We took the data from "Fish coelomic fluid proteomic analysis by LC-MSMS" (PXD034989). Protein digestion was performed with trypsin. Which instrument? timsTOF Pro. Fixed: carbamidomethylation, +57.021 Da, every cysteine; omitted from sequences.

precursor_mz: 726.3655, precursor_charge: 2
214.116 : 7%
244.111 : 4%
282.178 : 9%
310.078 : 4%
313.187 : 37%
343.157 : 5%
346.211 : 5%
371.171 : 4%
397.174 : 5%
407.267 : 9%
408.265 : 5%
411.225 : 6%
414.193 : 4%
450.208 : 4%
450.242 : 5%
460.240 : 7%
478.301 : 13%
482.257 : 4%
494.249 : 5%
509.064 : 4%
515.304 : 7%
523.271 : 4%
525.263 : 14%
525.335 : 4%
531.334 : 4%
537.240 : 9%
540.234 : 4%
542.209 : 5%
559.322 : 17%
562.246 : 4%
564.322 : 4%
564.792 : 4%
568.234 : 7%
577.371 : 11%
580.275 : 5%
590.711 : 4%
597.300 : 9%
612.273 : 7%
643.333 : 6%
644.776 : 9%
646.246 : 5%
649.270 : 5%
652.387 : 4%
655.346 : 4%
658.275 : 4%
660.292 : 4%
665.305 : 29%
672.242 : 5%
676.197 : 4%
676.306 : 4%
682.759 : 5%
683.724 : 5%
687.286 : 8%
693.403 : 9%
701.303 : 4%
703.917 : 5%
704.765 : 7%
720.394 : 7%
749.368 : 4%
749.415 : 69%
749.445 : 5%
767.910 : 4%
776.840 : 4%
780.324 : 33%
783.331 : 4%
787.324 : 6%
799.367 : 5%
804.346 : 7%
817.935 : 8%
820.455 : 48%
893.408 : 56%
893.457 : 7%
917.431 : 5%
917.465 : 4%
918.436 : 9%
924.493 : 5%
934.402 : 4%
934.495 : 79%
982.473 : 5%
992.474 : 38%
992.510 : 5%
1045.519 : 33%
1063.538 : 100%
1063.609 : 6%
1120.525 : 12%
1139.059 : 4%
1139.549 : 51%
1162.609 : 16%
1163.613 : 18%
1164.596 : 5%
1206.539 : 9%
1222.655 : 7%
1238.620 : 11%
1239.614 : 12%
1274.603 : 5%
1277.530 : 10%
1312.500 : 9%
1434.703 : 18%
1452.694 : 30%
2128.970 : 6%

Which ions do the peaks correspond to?
450.208 [y4] | 537.240 [y5] | 665.305 [y6] | 780.324 [y7] | 893.408 [y8] | 992.474 [y9] | 1139.549 [y10] | 1238.620 [y11] | 214.116 [b2] | 313.187 [b3] | 559.322 [b5] | 346.211 [int. VVF] | 1239.614 [y11 isotope]

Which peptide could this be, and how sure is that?
NVVFVIDQSGSMR 0.99

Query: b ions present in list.
b2, b3 and b5.